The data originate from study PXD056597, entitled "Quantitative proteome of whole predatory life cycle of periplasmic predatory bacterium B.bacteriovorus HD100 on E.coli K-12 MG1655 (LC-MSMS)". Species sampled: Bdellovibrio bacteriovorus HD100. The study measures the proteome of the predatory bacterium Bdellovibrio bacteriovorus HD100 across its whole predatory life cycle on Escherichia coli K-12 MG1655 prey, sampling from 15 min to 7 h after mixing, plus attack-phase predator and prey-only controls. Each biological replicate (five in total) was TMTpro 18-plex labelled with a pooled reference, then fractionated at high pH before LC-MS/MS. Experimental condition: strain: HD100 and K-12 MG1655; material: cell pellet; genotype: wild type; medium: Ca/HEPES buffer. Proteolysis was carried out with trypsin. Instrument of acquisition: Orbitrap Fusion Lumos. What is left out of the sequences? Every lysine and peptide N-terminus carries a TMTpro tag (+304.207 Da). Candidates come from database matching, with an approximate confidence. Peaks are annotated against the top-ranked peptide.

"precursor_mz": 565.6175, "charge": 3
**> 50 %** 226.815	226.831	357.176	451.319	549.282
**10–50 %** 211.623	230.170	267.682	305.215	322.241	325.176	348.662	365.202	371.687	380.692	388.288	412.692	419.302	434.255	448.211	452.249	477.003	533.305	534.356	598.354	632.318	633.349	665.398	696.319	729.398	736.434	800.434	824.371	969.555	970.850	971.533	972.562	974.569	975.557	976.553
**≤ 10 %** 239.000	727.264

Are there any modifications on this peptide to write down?
Yes. Modification list: oxidation on M3 and oxidation on M8.

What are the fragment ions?
305.22: tag ion; 365.20: y3++; 434.26: b1; 451.32: y1; 534.36: y2-CH4SO; 549.28: b2; 598.35: y2; 632.32: b3-CH4SO; 665.40: y3-CH4SO; 696.32: b3; 729.40: y3; 736.43: y4-CH4SO; 800.43: y4; 824.37: b4

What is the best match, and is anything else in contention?
#1 EDM[Oxidation]QAAMM[Oxidation]K: 99%

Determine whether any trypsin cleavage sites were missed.
No missed cleavages.